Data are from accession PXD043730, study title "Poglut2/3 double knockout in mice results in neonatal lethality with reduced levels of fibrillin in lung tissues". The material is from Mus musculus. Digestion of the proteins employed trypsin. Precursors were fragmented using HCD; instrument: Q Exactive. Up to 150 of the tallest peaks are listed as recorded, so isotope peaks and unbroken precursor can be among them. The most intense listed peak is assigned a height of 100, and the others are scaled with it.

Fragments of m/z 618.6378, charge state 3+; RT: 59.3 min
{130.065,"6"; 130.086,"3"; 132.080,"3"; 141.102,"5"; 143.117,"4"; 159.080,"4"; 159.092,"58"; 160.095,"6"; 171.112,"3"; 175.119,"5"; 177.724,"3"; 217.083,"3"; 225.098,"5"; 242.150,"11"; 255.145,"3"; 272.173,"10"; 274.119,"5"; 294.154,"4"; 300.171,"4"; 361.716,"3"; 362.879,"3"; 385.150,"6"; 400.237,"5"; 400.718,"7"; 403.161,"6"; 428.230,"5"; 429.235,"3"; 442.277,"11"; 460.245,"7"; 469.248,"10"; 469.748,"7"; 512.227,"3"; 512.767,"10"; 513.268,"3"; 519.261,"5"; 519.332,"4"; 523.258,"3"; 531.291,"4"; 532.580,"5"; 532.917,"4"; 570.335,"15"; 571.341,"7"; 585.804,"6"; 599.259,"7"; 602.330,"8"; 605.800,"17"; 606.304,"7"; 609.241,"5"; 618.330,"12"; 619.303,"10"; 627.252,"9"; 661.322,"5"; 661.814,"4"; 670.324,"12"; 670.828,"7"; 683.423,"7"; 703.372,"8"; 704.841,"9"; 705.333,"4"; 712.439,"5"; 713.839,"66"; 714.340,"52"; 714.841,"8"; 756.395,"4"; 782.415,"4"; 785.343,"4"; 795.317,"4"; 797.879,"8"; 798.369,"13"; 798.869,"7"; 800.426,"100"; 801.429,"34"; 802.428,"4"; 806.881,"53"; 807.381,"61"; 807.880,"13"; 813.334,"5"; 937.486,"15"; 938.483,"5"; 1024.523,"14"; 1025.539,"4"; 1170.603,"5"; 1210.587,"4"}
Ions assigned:
y8 800.426
y13^2+ 713.839
y14^2+ 13C 807.381
immonium W 159.092
y14^2+ 806.881
y13^2+ 13C 714.340
y8 13C 801.429
y11^2+ 605.800
y9 937.486
y10 1024.523
y14-17^2+ 798.369
y14^2+ 13C2 807.880
y12^2+ 670.324
b3 242.150
y10^2+ 512.767
y9^2+ 469.248
y2 272.173
y13-18^2+ 704.841
y7 703.372
y13^2+ 13C2 714.841
y6 602.330
y14-18^2+ 797.879
y12^2+ 13C 670.828
y14-17^2+ 13C 798.869
y4 460.245
y9^2+ 13C 469.748
y11^2+ 13C 606.304
y8^2+ 400.718
int(WSE) 403.161
int(WSE-18) 385.150
immonium W 13C 160.095
int(SH) 225.098
b4 428.230
y12-18^2+ 661.322
y9 13C 938.483
int(WS) 274.119
a4 400.237
y1 175.119
y5 531.291
y8-18 782.415
y12-17^2+ 661.814
int(GI-28) 143.117
int(IW) 300.171
y11 1210.587
y13-17^2+ 705.333
y8 13C2 802.428
y10^2+ 13C 513.268
y2-17 255.145
int(SE) 217.083
int(GI) 171.112
b4 13C 429.235
First choice: AGIWSEWSHPTAASTPR
Confidence: 0.99
PTMs: none; Molecular formula: C83H120N24O25; Theoretical neutral mass: 1852.8856 Da; Precursor mass error: +3.2 ppm; Measured neutral mass: 1852.892 Da; Order not fixed by the main ion series: A1-I3, S14-T15
Probably mixed in: LTRLDLSENQIQGIPR (3+, m/z 618.35): y4 442.277, y5 570.335, y6 683.423, b6 712.439